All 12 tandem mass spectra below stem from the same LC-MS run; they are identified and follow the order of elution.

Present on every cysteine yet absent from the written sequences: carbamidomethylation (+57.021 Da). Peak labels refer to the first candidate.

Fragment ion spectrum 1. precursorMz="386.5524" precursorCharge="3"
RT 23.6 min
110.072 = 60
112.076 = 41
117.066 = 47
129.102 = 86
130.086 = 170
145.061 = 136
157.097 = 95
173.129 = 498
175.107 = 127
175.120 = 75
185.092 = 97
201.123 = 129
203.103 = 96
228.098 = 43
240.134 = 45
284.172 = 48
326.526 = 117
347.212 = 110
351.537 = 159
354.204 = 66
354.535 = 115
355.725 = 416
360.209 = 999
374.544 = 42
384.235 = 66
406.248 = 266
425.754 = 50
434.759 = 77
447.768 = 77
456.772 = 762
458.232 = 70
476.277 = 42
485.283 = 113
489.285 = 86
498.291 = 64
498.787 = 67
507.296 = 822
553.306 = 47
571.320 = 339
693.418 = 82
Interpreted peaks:
| m/z | ion |
|---|---|
| 175.120 | y(1)+ +R |
| 355.725 | y(6)++ |
| 406.248 | y(7)++ +T |
| 456.772 | y(8)++ +T |
| 507.296 | y(9)++ +T |
| 145.061 | b(1)+ +[Carbamyl]-T |
| 693.418 | y(6)-NH3+ |
| 347.212 | y(6)-NH3++ |
| 447.768 | y(8)-H2O++ |
| 498.291 | y(9)-H2O++ |
| 498.787 | y(9)-NH3++ |
| 228.098 | b(2)-H2O+ |
| 117.066 | a(1)+ |
| 175.107 | internal-TT-CO |
| 185.092 | internal-TT-H2O |
| 203.103 | internal-TT |
Ranking:
- [Carbamyl]-TTTTPGRKPR (prob. 99%)
Modified residues: carbamylation on the N-terminus
Theoretical neutral mass: 1156.6313 Da
Precursor error: +3.5 ppm
Cleavages seen: 5 of 9
Neutral mass: 1156.635 Da
Order taken from the database: P5-P9

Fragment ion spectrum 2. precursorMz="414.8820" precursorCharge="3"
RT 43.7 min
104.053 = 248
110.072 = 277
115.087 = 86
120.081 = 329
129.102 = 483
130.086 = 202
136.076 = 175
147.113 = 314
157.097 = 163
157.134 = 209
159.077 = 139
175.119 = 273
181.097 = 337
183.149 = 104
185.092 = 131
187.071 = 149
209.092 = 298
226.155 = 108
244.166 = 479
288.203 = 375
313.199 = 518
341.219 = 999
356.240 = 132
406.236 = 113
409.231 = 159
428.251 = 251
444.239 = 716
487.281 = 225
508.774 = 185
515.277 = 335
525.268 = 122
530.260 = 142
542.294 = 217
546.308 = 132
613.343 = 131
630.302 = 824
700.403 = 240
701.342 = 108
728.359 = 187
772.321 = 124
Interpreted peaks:
| m/z | ion |
|---|---|
| 147.113 | y(1)+ +K |
| 244.166 | y(2)+ +P |
| 341.219 | y(3)+ +P |
| 428.251 | y(4)+ +S |
| 542.294 | y(5)+ +N |
| 728.359 | y(7)+ +DA |
| 313.199 | b(3)+ +RVG |
| 444.239 | b(4)+ +M |
| 515.277 | b(5)+ +A |
| 630.302 | b(6)+ +D |
| 701.342 | b(7)+ +A |
| 129.102 | y(1)-H2O+ |
| 130.086 | y(1)-NH3+ |
| 226.155 | y(2)-H2O+ |
| 525.268 | y(5)-NH3+ |
| 120.081 | b(2)-NH3++ |
| 487.281 | a(5)+ |
| 157.097 | internal-VG |
| 159.077 | internal-AD-CO |
| 185.092 | internal-SP |
| 187.071 | internal-AD |
| 104.053 | imm M |
Ranking:
- RVGMADANSPPK (prob. 99%)
Modified residues: none
Theoretical neutral mass: 1241.6187 Da
Precursor error: +4.4 ppm
Cleavages seen: 9 of 11
Neutral mass: 1241.624 Da
Order taken from the database: R1-G3

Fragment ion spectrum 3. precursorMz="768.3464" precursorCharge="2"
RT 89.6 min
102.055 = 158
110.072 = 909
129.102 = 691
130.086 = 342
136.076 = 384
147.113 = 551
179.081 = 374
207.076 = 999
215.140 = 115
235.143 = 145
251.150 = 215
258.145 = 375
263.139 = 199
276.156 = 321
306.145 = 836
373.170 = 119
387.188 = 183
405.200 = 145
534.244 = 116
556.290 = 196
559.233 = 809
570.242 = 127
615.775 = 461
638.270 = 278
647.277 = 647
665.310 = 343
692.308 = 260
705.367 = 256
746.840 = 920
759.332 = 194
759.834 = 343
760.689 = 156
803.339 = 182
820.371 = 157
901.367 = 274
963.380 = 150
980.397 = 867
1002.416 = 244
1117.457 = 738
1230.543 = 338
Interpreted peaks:
| m/z | ion |
|---|---|
| 147.113 | y(1)+ +K |
| 276.156 | y(2)+ +E |
| 405.200 | y(3)+ +E |
| 534.244 | y(4)+ +E |
| 692.308 | y(6)+ +GT |
| 820.371 | y(7)+ +Q |
| 980.397 | y(8)+ +C |
| 1117.457 | y(9)+ +H |
| 559.233 | y(9)++ |
| 1230.543 | y(10)+ +L |
| 615.775 | y(10)++ |
| 665.310 | y(11)++ +V |
| 207.076 | b(1)+ +[Carbamyl]-Y |
| 306.145 | b(2)+ +V |
| 556.290 | b(4)+ +LH |
| 129.102 | y(1)-H2O+ |
| 130.086 | y(1)-NH3+ |
| 258.145 | y(2)-H2O+ |
| 387.188 | y(3)-H2O+ |
| 803.339 | y(7)-NH3+ |
| 963.380 | y(8)-NH3+ |
| 179.081 | a(1)+ |
| 759.332 | precursor-H2O++ |
| 759.834 | precursor-NH3++ |
| 251.150 | internal-LH |
| 102.055 | imm E |
| 110.072 | imm H |
| 136.076 | imm Y |
Ranking:
- [Carbamyl]-YVLHCQGTEEEK (prob. 99%)
Modified residues: carbamylation on the N-terminus
Theoretical neutral mass: 1534.6722 Da
Precursor error: +3.9 ppm
Cleavages seen: 10 of 11
Neutral mass: 1534.678 Da
Order taken from the database: G7-T8

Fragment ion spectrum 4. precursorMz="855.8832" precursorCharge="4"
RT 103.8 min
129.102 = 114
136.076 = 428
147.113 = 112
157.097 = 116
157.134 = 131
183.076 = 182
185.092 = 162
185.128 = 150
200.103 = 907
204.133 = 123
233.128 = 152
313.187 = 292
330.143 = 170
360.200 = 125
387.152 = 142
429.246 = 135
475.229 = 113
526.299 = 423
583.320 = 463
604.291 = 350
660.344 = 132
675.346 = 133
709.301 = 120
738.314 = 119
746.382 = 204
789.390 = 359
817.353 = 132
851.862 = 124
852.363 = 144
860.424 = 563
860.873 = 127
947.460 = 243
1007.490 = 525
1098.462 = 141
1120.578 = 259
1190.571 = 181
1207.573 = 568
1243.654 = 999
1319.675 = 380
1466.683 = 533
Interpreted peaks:
| m/z | ion |
|---|---|
| 147.113 | y(1)+ +K |
| 204.133 | y(2)+ +G |
| 429.246 | y(4)+ +PQ |
| 526.299 | y(5)+ +P |
| 583.320 | y(6)+ +G |
| 746.382 | y(7)+ +Y |
| 860.424 | y(8)+ +N |
| 947.460 | y(9)+ +S |
| 1207.573 | y(11)+ +PY |
| 604.291 | y(11)++ |
| 185.092 | b(2)+ +PS |
| 817.353 | b(15)++ |
| 860.873 | b(16)++ +S |
| 129.102 | y(1)-H2O+ |
| 330.143 | b(3)-H2O+ |
| 851.862 | b(16)-H2O++ |
| 852.363 | b(16)-NH3++ |
| 1098.462 | b(20)-NH3++ |
| 157.097 | a(2)+ |
| 136.076 | imm Y |
Ranking:
- PSYGSGYQSHQGQQQSYNQSPYSNYGPPQGK at M+1 (prob. 90%)
Modified residues: none
Theoretical neutral mass: 3418.4875 Da
Cleavages seen: 12 of 30
Neutral mass: 3419.504 Da (M+1 peak)
Order taken from the database: P1-S2, Y3-Q15, Y17-S20, P21-Y22, P28-Q29

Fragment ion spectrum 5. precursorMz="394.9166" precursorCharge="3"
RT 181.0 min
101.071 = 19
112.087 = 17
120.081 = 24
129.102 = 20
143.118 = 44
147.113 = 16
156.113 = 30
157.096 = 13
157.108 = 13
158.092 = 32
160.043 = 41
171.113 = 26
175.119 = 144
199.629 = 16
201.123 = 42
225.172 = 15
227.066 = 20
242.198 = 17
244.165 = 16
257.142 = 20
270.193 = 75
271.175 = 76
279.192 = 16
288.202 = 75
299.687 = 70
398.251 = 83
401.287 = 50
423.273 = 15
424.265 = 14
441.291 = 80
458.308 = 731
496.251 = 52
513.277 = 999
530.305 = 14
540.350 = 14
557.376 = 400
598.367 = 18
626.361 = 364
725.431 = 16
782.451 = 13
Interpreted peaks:
| m/z | ion |
|---|---|
| 175.119 | y(1)+ +R |
| 288.202 | y(2)+ +L |
| 401.287 | y(3)+ +I |
| 458.308 | y(4)+ +G |
| 557.376 | y(5)+ +V |
| 279.192 | y(5)++ |
| 270.193 | b(2)+ +RI |
| 398.251 | b(3)+ +Q |
| 199.629 | b(3)++ |
| 513.277 | b(4)+ +D |
| 257.142 | b(4)++ |
| 626.361 | b(5)+ +I |
| 725.431 | b(6)+ +V |
| 782.451 | b(7)+ +G |
| 157.108 | y(1)-H2O+ |
| 158.092 | y(1)-NH3+ |
| 271.175 | y(2)-NH3+ |
| 540.350 | y(5)-NH3+ |
| 496.251 | b(4)-NH3+ |
| 242.198 | a(2)+ |
| 598.367 | a(5)+ |
| 129.102 | internal-VG-CO |
| 143.118 | internal-GI-CO |
| 157.096 | internal-VG |
| 171.113 | internal-GI |
| 101.071 | imm Q |
| 112.087 | imm R-NH3 |
Ranking:
- RIQDIVGILR (prob. 99%)
Modified residues: none
Theoretical neutral mass: 1181.7244 Da
Precursor error: +3.0 ppm
Cleavages seen: 8 of 9
Neutral mass: 1181.728 Da
Order taken from the database: R1-I2

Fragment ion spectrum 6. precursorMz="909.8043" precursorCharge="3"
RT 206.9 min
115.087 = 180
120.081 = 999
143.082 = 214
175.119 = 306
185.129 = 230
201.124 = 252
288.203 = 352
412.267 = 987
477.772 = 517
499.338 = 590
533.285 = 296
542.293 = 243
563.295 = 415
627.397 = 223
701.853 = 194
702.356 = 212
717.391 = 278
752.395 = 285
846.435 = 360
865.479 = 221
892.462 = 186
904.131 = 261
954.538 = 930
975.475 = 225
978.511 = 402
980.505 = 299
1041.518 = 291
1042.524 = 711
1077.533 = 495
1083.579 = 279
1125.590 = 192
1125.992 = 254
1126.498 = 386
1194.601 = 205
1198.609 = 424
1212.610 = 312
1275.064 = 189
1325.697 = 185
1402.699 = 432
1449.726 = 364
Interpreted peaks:
| m/z | ion |
|---|---|
| 499.338 | y(4)+ |
| 627.397 | y(5)+ +Q |
| 954.538 | y(8)+ +PTE |
| 477.772 | y(8)++ |
| 1083.579 | y(9)+ +E |
| 542.293 | y(9)++ |
| 1198.609 | y(10)+ +D |
| 1402.699 | y(12)+ +GF |
| 701.853 | y(12)++ |
| 143.082 | b(1)+ +[Carbamyl]-V |
| 412.267 | b(3)+ +LR |
| 978.511 | b(10)+ |
| 1125.590 | b(11)+ +F |
| 563.295 | b(11)++ |
| 1212.610 | b(12)+ +S |
| 1325.697 | b(13)+ +L |
| 533.285 | y(9)-H2O++ |
| 1194.601 | b(12)-H2O+ |
| 115.087 | a(1)+ |
| 904.131 | precursor-NH3+++ |
| 201.124 | internal-SL |
| 120.081 | imm F |
| 702.356 | y(12)++ isotope |
Ranking:
- [Carbamyl]-VLRPPGGGSNFSLGFDEPTEQPVRK (prob. 90%)
Modified residues: carbamylation on the N-terminus
Theoretical neutral mass: 2726.3776 Da
Precursor error: +4.9 ppm
Cleavages seen: 11 of 24
Neutral mass: 2726.391 Da
Order taken from the database: L2-R3, P4-N10, G14-F15, P18-E20, P22-K25

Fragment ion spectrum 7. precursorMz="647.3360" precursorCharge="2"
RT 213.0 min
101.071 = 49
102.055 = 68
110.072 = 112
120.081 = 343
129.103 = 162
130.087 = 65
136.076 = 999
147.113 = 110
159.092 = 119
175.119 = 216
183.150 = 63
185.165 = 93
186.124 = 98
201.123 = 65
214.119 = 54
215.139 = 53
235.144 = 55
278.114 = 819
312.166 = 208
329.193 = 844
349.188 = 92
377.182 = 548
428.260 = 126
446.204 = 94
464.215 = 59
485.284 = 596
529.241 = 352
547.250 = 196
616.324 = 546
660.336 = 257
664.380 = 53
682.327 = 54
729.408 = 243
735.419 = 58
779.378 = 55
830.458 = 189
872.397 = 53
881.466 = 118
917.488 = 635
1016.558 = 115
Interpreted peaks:
| m/z | ion |
|---|---|
| 175.119 | y(1)+ +R |
| 329.193 | y(3)+ +PG |
| 428.260 | y(4)+ +V |
| 485.284 | y(5)+ +G |
| 616.324 | y(6)+ +M |
| 729.408 | y(7)+ +L |
| 830.458 | y(8)+ +T |
| 917.488 | y(9)+ +S |
| 1016.558 | y(10)+ +V |
| 278.114 | b(2)+ +[Carbamyl]-AY |
| 377.182 | b(3)+ +V |
| 464.215 | b(4)+ +S |
| 312.166 | y(3)-NH3+ |
| 446.204 | b(4)-H2O+ |
| 547.250 | b(5)-H2O+ |
| 660.336 | b(6)-H2O+ |
| 349.188 | a(3)+ |
| 215.139 | internal-TL |
| 136.076 | imm Y |
Ranking:
- [Carbamyl]-AYVSTLMGVPGR (prob. 99%)
Modified residues: carbamylation on the N-terminus
Theoretical neutral mass: 1292.6547 Da
Precursor error: +2.1 ppm
Cleavages seen: 9 of 11
Neutral mass: 1292.657 Da
Order taken from the database: A1-Y2, P10-G11

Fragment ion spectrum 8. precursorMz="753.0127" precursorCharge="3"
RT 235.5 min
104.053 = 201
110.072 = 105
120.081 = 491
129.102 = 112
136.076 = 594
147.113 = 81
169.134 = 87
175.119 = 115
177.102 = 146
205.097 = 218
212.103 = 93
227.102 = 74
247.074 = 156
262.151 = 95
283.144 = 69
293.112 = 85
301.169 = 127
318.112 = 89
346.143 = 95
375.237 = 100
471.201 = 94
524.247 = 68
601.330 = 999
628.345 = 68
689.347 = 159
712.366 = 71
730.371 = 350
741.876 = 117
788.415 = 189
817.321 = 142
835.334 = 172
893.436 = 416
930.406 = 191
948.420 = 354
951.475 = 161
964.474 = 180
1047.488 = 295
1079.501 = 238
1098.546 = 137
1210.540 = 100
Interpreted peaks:
| m/z | ion |
|---|---|
| 175.119 | y(1)+ +R |
| 262.151 | y(2)+ +S |
| 375.237 | y(3)+ +I |
| 601.330 | y(5)+ +PE |
| 301.169 | y(5)++ |
| 730.371 | y(6)+ +E |
| 893.436 | y(7)+ +Y |
| 964.474 | y(8)+ +A |
| 1079.501 | y(9)+ +D |
| 1210.540 | y(10)+ +M |
| 835.334 | b(7)+ |
| 948.420 | b(8)+ +L |
| 1047.488 | b(9)+ +V |
| 524.247 | b(9)++ |
| 712.366 | y(6)-H2O+ |
| 817.321 | b(7)-H2O+ |
| 930.406 | b(8)-H2O+ |
| 227.102 | internal-EP |
| 247.074 | internal-MD |
| 293.112 | internal-YE |
| 318.112 | internal-MDA |
| 346.143 | internal-VMD |
| 104.053 | imm M |
| 110.072 | imm H |
| 120.081 | imm F |
| 136.076 | imm Y |
Ranking:
- [Carbamyl]-FFDHSGTLVMDAYEPEISR (prob. 99%)
Modified residues: carbamylation on the N-terminus
Theoretical neutral mass: 2256.0157 Da
Precursor error: +0.2 ppm
Cleavages seen: 11 of 18
Neutral mass: 2256.016 Da
Order taken from the database: F1-T7, P15-E16

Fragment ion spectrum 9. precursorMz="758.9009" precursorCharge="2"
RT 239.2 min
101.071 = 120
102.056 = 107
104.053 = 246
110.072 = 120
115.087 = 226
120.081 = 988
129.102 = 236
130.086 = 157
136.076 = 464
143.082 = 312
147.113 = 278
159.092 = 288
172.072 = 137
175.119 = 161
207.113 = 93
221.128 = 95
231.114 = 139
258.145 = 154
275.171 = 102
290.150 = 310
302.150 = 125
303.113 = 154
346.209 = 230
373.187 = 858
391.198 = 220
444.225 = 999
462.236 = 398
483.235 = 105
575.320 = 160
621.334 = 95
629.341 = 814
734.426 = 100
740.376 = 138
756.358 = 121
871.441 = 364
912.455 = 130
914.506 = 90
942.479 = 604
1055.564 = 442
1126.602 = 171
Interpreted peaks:
| m/z | ion |
|---|---|
| 147.113 | y(1)+ +K |
| 275.171 | y(2)+ +Q |
| 346.209 | y(3)+ +A |
| 629.341 | y(5)+ +PW |
| 871.441 | y(7)+ +NQ |
| 942.479 | y(8)+ +A |
| 1055.564 | y(9)+ +I |
| 1126.602 | y(10)+ +A |
| 143.082 | b(1)+ +[Carbamyl]-V |
| 290.150 | b(2)+ +F |
| 391.198 | b(3)+ +T |
| 462.236 | b(4)+ +A |
| 575.320 | b(5)+ +I |
| 129.102 | y(1)-H2O+ |
| 130.086 | y(1)-NH3+ |
| 258.145 | y(2)-NH3+ |
| 740.376 | y(6)-NH3+ |
| 373.187 | b(3)-H2O+ |
| 444.225 | b(4)-H2O+ |
| 115.087 | a(1)+ |
| 483.235 | internal-QPWA |
| 101.071 | imm Q |
| 120.081 | imm F |
| 159.092 | imm W |
Ranking:
- [Carbamyl]-VFTAIANQPWAQK (prob. 99%)
Modified residues: carbamylation on the N-terminus
Theoretical neutral mass: 1515.7834 Da
Precursor error: +2.5 ppm
Cleavages seen: 10 of 12
Neutral mass: 1515.787 Da
Order taken from the database: N7-Q8, P9-W10

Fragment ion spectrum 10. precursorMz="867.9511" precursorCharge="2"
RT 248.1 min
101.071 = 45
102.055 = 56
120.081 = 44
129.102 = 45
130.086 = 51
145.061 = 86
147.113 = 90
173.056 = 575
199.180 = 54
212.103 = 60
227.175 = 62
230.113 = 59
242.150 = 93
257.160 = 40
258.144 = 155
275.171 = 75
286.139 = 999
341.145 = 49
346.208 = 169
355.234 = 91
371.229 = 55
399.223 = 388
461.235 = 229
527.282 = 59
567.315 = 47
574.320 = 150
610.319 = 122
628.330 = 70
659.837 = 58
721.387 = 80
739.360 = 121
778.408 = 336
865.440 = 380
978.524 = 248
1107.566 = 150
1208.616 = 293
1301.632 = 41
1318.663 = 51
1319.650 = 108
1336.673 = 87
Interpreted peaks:
| m/z | ion |
|---|---|
| 147.113 | y(1)+ +K |
| 275.171 | y(2)+ +Q |
| 346.208 | y(3)+ +A |
| 461.235 | y(4)+ +D |
| 574.320 | y(5)+ +L |
| 721.387 | y(6)+ +F |
| 778.408 | y(7)+ +G |
| 865.440 | y(8)+ +S |
| 978.524 | y(9)+ +L |
| 1107.566 | y(10)+ +E |
| 1208.616 | y(11)+ +T |
| 1336.673 | y(12)+ +Q |
| 173.056 | b(1)+ +[Carbamyl]-E |
| 286.139 | b(2)+ +L |
| 399.223 | b(3)+ +L |
| 527.282 | b(4)+ +Q |
| 628.330 | b(5)+ +T |
| 129.102 | y(1)-H2O+ |
| 130.086 | y(1)-NH3+ |
| 257.160 | y(2)-H2O+ |
| 1318.663 | y(12)-H2O+ |
| 1319.650 | y(12)-NH3+ |
| 659.837 | y(12)-H2O++ |
| 610.319 | b(5)-H2O+ |
| 739.360 | b(6)-H2O+ |
| 145.061 | a(1)+ |
| 258.144 | a(2)+ |
| 371.229 | a(3)+ |
| 199.180 | internal-LL-CO |
| 212.103 | internal-QT-H2O |
| 227.175 | internal-LL |
| 230.113 | internal-QT |
| 242.150 | internal-LQ |
| 355.234 | internal-LLQ |
| 101.071 | imm Q |
| 102.055 | imm E |
| 120.081 | imm F |
Ranking:
- [Carbamyl]-ELLQTELSGFLDAQK (prob. 99%)
Modified residues: carbamylation on the N-terminus
Theoretical neutral mass: 1733.8836 Da
Precursor error: +2.3 ppm
Cleavages seen: 14 of 14
Neutral mass: 1733.888 Da
Order taken from the database: none

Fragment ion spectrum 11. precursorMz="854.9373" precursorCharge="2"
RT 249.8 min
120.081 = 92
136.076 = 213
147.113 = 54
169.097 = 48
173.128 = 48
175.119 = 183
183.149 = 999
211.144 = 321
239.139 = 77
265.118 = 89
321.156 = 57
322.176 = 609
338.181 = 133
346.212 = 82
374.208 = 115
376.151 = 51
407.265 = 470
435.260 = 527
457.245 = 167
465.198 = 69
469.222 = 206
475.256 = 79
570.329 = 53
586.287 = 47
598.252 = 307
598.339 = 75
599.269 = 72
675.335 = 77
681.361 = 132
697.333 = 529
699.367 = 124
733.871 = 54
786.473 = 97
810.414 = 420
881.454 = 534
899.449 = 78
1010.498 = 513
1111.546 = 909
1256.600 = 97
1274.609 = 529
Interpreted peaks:
| m/z | ion |
|---|---|
| 175.119 | y(1)+ +R |
| 338.181 | y(2)+ +Y |
| 469.222 | y(3)+ +M |
| 697.333 | y(5)+ +VE |
| 810.414 | y(6)+ +I |
| 881.454 | y(7)+ +A |
| 1010.498 | y(8)+ +E |
| 1111.546 | y(9)+ +T |
| 1274.609 | y(10)+ +Y |
| 322.176 | b(3)+ +[Gln->pyro-Glu]-QLP |
| 435.260 | b(4)+ +I |
| 699.367 | b(6)+ +YT |
| 899.449 | b(8)+ +EA |
| 321.156 | y(2)-NH3+ |
| 1256.600 | y(10)-H2O+ |
| 733.871 | y(12)-H2O++ |
| 681.361 | b(6)-H2O+ |
| 407.265 | a(4)+ |
| 183.149 | internal-LP-CO |
| 211.144 | internal-LP |
| 265.118 | internal-YT |
| 374.208 | internal-PIY |
| 465.198 | internal-YTEA |
| 475.256 | internal-PIYT |
| 675.335 | internal-PIYTEA |
| 136.076 | imm Y |
Ranking:
- [Gln->pyro-Glu]-QLPIYTEAIVEMYR (prob. 99%)
Modified residues: cyclisation to pyroglutamate on the N-terminus
Theoretical neutral mass: 1707.8542 Da
Precursor error: +3.4 ppm
Cleavages seen: 10 of 13
Neutral mass: 1707.860 Da
Order taken from the database: Q1-P3, V10-E11

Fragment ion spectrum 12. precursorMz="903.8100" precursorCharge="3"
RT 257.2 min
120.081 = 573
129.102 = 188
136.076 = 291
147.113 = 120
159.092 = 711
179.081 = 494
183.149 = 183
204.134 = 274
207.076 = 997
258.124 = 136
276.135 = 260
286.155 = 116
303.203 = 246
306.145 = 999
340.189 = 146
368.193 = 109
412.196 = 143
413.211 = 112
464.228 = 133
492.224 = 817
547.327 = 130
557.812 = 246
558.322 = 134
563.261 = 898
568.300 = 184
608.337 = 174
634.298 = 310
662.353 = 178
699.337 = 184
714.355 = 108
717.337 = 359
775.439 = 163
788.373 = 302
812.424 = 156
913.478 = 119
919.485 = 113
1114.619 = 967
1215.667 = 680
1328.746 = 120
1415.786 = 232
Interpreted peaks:
| m/z | ion |
|---|---|
| 147.113 | y(1)+ +K |
| 204.134 | y(2)+ +G |
| 303.203 | y(3)+ +V |
| 547.327 | y(5)+ +MI |
| 662.353 | y(6)+ +D |
| 775.439 | y(7)+ +I |
| 1114.619 | y(10)+ +PIE |
| 557.812 | y(10)++ |
| 1215.667 | y(11)+ +T |
| 608.337 | y(11)++ |
| 1328.746 | y(12)+ +I |
| 1415.786 | y(13)+ +S |
| 207.076 | b(1)+ +[Carbamyl]-Y |
| 306.145 | b(2)+ +V |
| 492.224 | b(3)+ +W |
| 563.261 | b(4)+ +A |
| 634.298 | b(5)+ +A |
| 129.102 | y(1)-H2O+ |
| 717.337 | b(6)-H2O+ |
| 788.373 | b(7)-H2O+ |
| 179.081 | a(1)+ |
| 464.228 | a(3)+ |
| 258.124 | internal-WA |
| 276.135 | internal-FQ |
| 286.155 | internal-VW |
| 340.189 | internal-PIE |
| 568.300 | internal-PIEID |
| 699.337 | internal-PIEIDM |
| 120.081 | imm F |
| 136.076 | imm Y |
| 159.092 | imm W |
Ranking:
- [Carbamyl]-YVWAATAGGVFQSITPIEIDMIVGK (prob. 99%)
Modified residues: carbamylation on the N-terminus
Theoretical neutral mass: 2708.3884 Da
Precursor error: +7.3 ppm
Cleavages seen: 15 of 24
Neutral mass: 2708.408 Da
Order taken from the database: T6-Q12, P16-E18, M21-I22

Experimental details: The sample derives from Homo sapiens. Sample conditions: material: cell line; strain: SNU119. Enzyme used for proteolysis: trypsin. Fragmentation | HCD.